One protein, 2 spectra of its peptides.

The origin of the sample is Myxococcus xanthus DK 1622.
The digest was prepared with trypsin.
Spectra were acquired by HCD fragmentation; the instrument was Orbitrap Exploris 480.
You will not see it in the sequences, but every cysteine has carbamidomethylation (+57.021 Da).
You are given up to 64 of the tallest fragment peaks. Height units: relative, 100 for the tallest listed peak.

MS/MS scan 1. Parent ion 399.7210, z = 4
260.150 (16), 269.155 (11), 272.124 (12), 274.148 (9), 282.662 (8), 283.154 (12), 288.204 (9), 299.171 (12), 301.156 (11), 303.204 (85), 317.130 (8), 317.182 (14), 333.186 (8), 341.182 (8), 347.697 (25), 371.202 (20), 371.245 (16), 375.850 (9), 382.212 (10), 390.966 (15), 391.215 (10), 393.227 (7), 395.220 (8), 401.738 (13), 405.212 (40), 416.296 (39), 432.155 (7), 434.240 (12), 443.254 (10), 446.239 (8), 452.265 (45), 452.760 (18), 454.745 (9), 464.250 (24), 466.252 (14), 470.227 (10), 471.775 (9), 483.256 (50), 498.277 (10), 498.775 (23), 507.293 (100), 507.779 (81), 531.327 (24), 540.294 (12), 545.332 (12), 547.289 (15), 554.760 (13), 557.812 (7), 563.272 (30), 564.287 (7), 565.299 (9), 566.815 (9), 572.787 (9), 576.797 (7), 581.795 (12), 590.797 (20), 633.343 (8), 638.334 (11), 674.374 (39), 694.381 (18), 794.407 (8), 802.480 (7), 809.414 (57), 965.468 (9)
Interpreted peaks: 303.204 is y3 +VGK, 545.332 is y5 +EL, 674.374 is y6 +E, 401.738 is y7(2+) +K, 452.265 is y8(2+) +T, 566.815 is y10(2+) +TQ, 317.182 is b3 +SKT, 464.250 is b4 +F, 565.299 is b5 +T, 283.154 is b5(2+), 794.407 is b7 +QT, 590.797 is b10(2+) +KEE, 393.227 is y7-17(2+), 443.254 is y8-18(2+), 507.779 is y9-17(2+), 557.812 is y10-18(2+), 299.171 is b3-18, 446.239 is b4-18, 547.289 is b5-18, 274.148 is b5-18(2+), 581.795 is b10-18(2+), 638.334 is b11-18(2+), 395.220 is p-18(4+)
Match: SKTFTQTKEELVGK
Posterior probability: 0.99
Close rivals: none close

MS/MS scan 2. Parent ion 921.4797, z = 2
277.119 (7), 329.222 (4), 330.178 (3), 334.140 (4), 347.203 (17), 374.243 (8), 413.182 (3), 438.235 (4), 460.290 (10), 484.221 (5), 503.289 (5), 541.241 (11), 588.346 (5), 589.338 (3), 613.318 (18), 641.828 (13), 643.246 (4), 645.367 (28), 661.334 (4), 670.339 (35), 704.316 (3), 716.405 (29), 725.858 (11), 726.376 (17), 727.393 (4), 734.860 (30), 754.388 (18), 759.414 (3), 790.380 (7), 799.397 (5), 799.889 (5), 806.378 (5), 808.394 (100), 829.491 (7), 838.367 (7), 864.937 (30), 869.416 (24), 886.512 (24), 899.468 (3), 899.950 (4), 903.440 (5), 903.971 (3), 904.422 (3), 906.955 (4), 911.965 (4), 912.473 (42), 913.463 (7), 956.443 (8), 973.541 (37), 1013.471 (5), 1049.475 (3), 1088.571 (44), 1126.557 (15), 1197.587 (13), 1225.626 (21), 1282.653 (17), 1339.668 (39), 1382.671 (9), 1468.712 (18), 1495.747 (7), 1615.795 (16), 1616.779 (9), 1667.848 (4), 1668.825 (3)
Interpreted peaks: 347.203 is y3 +TAR, 460.290 is y4 +I, 588.346 is y5 +Q, 645.367 is y6 +G, 716.405 is y7 +A, 829.491 is y8 +L, 886.512 is y9 +G, 973.541 is y10 +S, 1088.571 is y11 +D, 1225.626 is y12 +H, 613.318 is y12(2+), 1282.653 is y13 +G, 641.828 is y13(2+), 1339.668 is y14 +G, 670.339 is y14(2+), 1468.712 is y15 +E, 734.860 is y15(2+), 1615.795 is y16 +F, 808.394 is y16(2+), 864.937 is y17(2+) +L, 374.243 is b3 +ILF, 503.289 is b4 +E, 754.388 is b7 +GGH, 869.416 is b8 +D, 956.443 is b9 +S, 1013.471 is b10 +G, 1126.557 is b11 +L, 1197.587 is b12 +A, 1382.671 is b14 +GQ, 1495.747 is b15 +I, 1667.848 is b17 +TA, 330.178 is y3-17, 661.334 is y14-18(2+), 725.858 is y15-18(2+), 799.397 is y16-18(2+), 799.889 is y16-17(2+), 912.473 is p-18(2+), 277.119 is int(FE), 334.140 is int(FEG)
Match: ILFEGGHDSGLAGQITAR
Posterior probability: 0.99
Close rivals: none close

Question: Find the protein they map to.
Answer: Class II aldolase/adducin domain protein (MXAN_6732, Q1CXM4).

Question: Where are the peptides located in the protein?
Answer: SKTFTQTKEELVGK (2-15), ILFEGGHDSGLAGQITAR (41-58).

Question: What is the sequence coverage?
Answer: Residues covered: 32; residues in the protein: 260; coverage: 12%.